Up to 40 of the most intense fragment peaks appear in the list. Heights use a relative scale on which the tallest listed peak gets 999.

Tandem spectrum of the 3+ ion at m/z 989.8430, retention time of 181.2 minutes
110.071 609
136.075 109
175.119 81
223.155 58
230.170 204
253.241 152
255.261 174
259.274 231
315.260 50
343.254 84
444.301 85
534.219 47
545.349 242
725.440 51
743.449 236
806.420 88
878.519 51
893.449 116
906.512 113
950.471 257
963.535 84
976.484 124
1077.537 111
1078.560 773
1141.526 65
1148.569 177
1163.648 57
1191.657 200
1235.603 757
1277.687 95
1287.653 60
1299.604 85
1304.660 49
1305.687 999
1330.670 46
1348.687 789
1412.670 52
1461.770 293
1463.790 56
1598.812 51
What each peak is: y1+ 175.12, y7+ 806.42, y8+ 893.45, y10+ 1141.53, y12+ 1299.60, b1+ 343.25, b2+ 444.30, b3+ 545.35, b5+ 743.45, b6+ 906.51, b7+ 963.54, b8+ 1078.56, b10+ 1305.69, y9-CH4SO+ 976.48, y10-CH4SO+ 1077.54, y11-CH4SO+ 1148.57, y12-CH4SO+ 1235.60, y13-CH4SO+ 1348.69, y14-CH4SO+ 1461.77, b5-H2O+ 725.44, a1+ 315.26, a6+ 878.52, a10+ 1277.69, PTYGD internal 534.22, immonium H 110.07, immonium Y 136.08, whole tag 230.17
Suggested sequence: (tmt)-LTTPTYGDLNHLISATM(ox)SGVTTC(cam)LR
Conf.: 99%
Could also be: none
Mods: a TMT 6/10/11-plex tag on the N-terminus, oxidation on M17 and carbamidomethylation on C23
Theoretical neutral mass: 2966.5044 Da
Explained intensity: 82%
From protein: Tubulin beta chain (MGAL_10B069054, A0A8B6BWE2)
Protein positions: 217-241
Taxon: Mytilus galloprovincialis
Observed mass: 2966.507 Da

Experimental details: The biological source of the sample is Mytilus galloprovincialis. Enzyme: trypsin. Which instrument? LTQ Orbitrap Elite.